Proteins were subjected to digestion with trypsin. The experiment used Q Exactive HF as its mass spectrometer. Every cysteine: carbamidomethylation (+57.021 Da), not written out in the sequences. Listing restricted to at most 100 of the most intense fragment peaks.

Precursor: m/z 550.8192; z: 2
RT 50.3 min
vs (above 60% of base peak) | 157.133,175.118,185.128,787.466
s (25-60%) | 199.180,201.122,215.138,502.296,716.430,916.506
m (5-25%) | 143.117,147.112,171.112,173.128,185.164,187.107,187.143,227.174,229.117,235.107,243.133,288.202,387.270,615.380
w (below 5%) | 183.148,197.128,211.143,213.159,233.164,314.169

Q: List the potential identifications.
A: ALEATIDVLR
Reliability: secure
Lower-ranked matches: none

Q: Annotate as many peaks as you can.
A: 157.133 a2, 175.118 y1, 185.128 b2, 185.164 internal VL-CO, 187.143 internal TI-CO, 197.128 internal TI-H2O, 201.122 internal ID-CO, 213.159 internal VL, 215.138 internal TI, 229.117 internal ID, 243.133 internal LE, 288.202 y2, 314.169 b3, 387.270 y3, 502.296 y4, 615.380 y5, 716.430 y6, 787.466 y7, 916.506 y8

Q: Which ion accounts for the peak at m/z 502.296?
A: m/z 502.296 is identified as y4, representing the last 4 residues (DVLR), charge 1+.

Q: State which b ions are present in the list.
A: b2 and b3.